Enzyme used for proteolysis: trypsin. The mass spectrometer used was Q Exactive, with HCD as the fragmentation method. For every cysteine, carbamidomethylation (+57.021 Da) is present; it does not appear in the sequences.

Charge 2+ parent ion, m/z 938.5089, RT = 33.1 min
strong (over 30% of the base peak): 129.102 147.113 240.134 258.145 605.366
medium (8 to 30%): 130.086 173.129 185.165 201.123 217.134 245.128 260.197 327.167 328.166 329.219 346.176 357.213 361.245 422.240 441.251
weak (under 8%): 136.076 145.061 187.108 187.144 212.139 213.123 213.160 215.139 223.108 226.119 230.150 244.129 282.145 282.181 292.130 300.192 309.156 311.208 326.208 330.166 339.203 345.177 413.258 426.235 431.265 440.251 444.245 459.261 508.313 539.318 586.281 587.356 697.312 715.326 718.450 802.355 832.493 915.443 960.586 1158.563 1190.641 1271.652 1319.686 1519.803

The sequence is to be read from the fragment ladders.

The precursor, m/z 938.5089 with charge state 2+, has neutral mass 1875.003 Da.

Starting from water plus a proton (19.018), the y series reads from the C-terminus:
y1 147.113: +128.095 = K
y2 260.197: +113.084 = L/I
y3 361.245: +101.048 = T
y4 508.313: +147.068 = F
y5 605.366: +97.053 = P
y6 718.450: +113.084 = L/I
y7 832.493: +114.043 = N
y8 960.586: +128.093 = K
y10 1190.641: +230.055 = possibly D + D
y11 1319.686: +129.045 = E
y13 1519.803: +200.117 = a gap consistent with L/I + S, or T + V
From the last y ion to the whole peptide (MH+): 356.21 = a gap that this step does not resolve

b series | from N-terminus | start H+ (1.007):
b2 145.061: +144.054 = a gap consistent with G + S
b3 258.145: +113.084 = L/I
b4 357.213: +99.068 = V
b5 444.245: +87.032 = S
b ion 1158.563: +714.318 = a gap that this step does not resolve
b ion 1271.652: +113.089 = L/I

b 444.245 plus y 1319.686 differs from the neutral mass plus two protons by 113.09 = L/I

These steps get as far as (144.054 Da)LVSLE(230.055 Da)KNLPFTLK, leaving the gaps open. Each L may be isoleucine.

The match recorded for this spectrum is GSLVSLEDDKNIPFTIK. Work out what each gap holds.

Gap 144.054 -> GS (144.053)
Gap 230.055 -> DD (230.054)
Whole peptide: calculated 1874.999 Da, measured 1875.003.

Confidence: confident
Fragment annotation: {"129.102": "y1-H2O", "130.086": "y1-NH3", "145.061": "b2", "147.113": "y1", "173.129": "int SL-CO", "185.165": "int LV-CO", "187.108": "int VS", "187.144": "int TI-CO", "201.123": "int SL", "213.160": "int LV", "215.139": "int TI", "217.134": "int PF-CO", "230.150": "a3", "240.134": "b3-H2O", "244.129": "int DK", "245.128": "int PF", "258.145": "b3", "260.197": "y2", "282.181": "int SLV-H2O", "300.192": "int SLV", "328.166": "int PFT-H2O", "329.219": "a4", "330.166": "int SLE", "339.203": "b4-H2O", "346.176": "int PFT", "357.213": "b4", "361.245": "y3", "426.235": "b5-H2O", "444.245": "b5", "459.261": "int IPFT", "508.313": "y4", "539.318": "b6-H2O", "587.356": "y5-H2O", "605.366": "y5", "718.450": "y6", "832.493": "y7", "960.586": "y8", "1158.563": "b11", "1190.641": "y10", "1271.652": "b12", "1319.686": "y11", "1519.803": "y13"}